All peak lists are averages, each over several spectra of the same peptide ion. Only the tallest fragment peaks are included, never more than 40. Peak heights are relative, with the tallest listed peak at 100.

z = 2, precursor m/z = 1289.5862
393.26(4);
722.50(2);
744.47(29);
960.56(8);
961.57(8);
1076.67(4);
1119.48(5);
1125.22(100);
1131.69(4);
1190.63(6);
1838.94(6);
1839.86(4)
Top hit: QSNPPSEGSGSYVVASATDGATEPNR
Chance of being right: 60%
Could also be: none in contention
Peak labels: {"b7-H2O": 722.50, "y7": 744.47, "y9": 960.56, "y22(2+)": 1076.67, "y23(2+)": 1125.22, "y19": 1838.94, "y19+i": 1839.86}

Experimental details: Organism: Zea mays. Frag. method: HCD. The fragment scans are low resolution (about ±0.5 m/z).